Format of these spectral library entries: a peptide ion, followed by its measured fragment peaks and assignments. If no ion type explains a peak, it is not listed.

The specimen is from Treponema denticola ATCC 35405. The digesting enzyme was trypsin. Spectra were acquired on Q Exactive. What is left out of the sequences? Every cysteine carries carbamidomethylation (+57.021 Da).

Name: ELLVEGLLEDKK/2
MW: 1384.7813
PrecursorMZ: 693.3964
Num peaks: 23
129.102 84 y1-H2O
130.086 27 y1-NH3
147.113 37 y1
215.139 100 a2
225.123 18 b2-H2O
243.134 91 b2
275.208 30 y2
284.197 7 int(GLL)
286.140 13 int(VEG)
300.156 14 int(EGL)
338.207 17 b3-H2O
356.217 22 b3
358.162 15 int(LED)
390.234 18 y3
413.240 8 int(EGLL)
501.267 7 y4-H2O
519.277 16 y4
632.365 13 y5
802.468 29 y7
913.505 16 y8-H2O
931.509 40 y8
1030.579 27 y9
1143.659 15 y10
Confidence: 99%